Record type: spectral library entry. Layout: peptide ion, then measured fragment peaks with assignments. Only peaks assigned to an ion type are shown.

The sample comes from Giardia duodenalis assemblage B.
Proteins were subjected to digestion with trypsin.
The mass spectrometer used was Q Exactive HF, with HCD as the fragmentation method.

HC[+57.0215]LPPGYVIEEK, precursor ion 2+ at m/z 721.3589
102.055	67	Imm-E
110.072	999	Imm-H
129.102	319	y1-H2O
130.086	90	y1-NH3
133.043	118	Imm-C(cam)
136.076	154	Imm-Y
147.112	242	y1
258.145	76	y2-H2O
276.156	86	y2
298.097	700	b2
387.189	99	y3-H2O
393.170	368	b3-H2O
411.179	274	b3
514.268	90	internal-PPGYV
518.281	79	y4
627.354	82	internal-PPGYVI
825.371	110	b7
837.439	69	y7
924.441	131	b8
934.495	98	y8
1013.527	59	y9-H2O
1031.541	808	y9
1144.624	202	y10
1304.663	68	y11
Confidence: firm

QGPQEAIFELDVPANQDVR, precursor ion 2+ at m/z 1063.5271
175.119	174	y1
226.119	163	internal-PQ
258.109	57	internal-QE
274.187	321	y2
283.141	163	b3
329.145	437	internal-QEA
355.161	116	internal-PQE
394.172	261	b4-NH3
426.197	150	internal-PQEA
522.234	60	b5-H2O
523.215	416	b5-NH3
540.237	58	b5
593.269	62	b6-H2O
594.252	543	b6-NH3
611.277	72	b6
702.355	64	y6
707.336	239	b7-NH3
724.358	100	b7
782.378	69	y7-NH3
799.405	999	y7
854.408	57	b8-NH3
871.428	61	b8
898.473	476	y8
1013.501	314	y9
1054.522	411	prec-H2O²⁺
1126.585	278	y10
1210.569	64	b11-H2O
1255.626	262	y11
1402.696	703	y12
1515.771	246	y13
1586.823	236	y14
1715.846	85	y15
Confidence: firm